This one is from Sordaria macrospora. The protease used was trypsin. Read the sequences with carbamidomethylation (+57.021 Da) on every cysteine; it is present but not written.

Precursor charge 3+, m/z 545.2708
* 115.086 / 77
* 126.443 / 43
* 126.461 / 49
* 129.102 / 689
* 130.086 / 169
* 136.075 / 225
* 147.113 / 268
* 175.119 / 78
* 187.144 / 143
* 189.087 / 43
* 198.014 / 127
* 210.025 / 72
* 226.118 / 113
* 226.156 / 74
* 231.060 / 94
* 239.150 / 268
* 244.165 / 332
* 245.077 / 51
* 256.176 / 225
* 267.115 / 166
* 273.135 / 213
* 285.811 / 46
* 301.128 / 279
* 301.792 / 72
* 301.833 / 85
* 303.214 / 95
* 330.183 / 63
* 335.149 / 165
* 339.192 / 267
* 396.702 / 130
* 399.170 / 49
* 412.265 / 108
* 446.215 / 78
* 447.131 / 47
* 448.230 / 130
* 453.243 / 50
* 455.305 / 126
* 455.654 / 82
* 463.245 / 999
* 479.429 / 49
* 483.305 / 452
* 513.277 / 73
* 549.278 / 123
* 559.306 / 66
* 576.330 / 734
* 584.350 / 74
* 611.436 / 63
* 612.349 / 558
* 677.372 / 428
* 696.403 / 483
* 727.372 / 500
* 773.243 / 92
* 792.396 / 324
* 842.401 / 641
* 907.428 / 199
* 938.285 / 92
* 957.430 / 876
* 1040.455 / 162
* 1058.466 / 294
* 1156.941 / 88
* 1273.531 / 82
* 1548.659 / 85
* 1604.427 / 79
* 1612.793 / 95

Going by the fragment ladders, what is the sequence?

The precursor's neutral mass is 1632.791 Da, given m/z 545.2708 and charge 3+.

y ladder as read from the C-terminus, with water plus a proton (19.018) as the base:
y1 147.113: +128.095 = K
y2 303.214: +156.101 = R
y3 463.245: +160.031 = C(+57.02)
y4 576.330: +113.085 = L/I
y5 677.372: +101.042 = T
y6 792.396: +115.024 = D
y7 907.428: +115.032 = D
Gap between the last y ion and the whole peptide (MH+): 726.37 = a stretch that the mass alone does not identify

The b ladder begins at 1.007 (a proton) and is read from the N-terminus:
b2 256.176: +255.169 = maybe R + V; order not shown
b? 412.265: +156.089 = maybe R, or G + V; order not shown
b? 483.305: +71.040 = A
b? 612.349: +129.044 = E
b? 727.372: +115.023 = D
b? 842.401: +115.029 = D
b? 957.430: +115.029 = D
b? 1058.466: +101.036 = T

Together the steps give <255.169><156.089>AEDDDTLCRK, with each open stretch written as its mass. L is written for L/I.

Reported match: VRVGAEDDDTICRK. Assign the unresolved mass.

The gap of 255.169 is VR, calculated 255.170.
The gap of 156.089 is VG, calculated 156.090.
Peptide mass: 1632.789 Da (calculated).

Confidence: secure
Fragment matches: 147.113 y1, 303.214 y2, 463.245 y3, 576.330 y4, 677.372 y5, 339.192 y5^2, 792.396 y6, 396.702 y6^2, 907.428 y7, 256.176 b2, 412.265 b4, 483.305 b5, 612.349 b6, 727.372 b7, 842.401 b8, 957.430 b9, 1058.466 b10, 129.102 y1-H2O, 130.086 y1-NH3, 446.215 y3-NH3, 559.306 y4-NH3, 330.183 y5-H2O^2, 239.150 b2-NH3, 1040.455 b10-H2O, 455.305 a5, 584.350 a6, 231.060 DD internal, 245.077 ED internal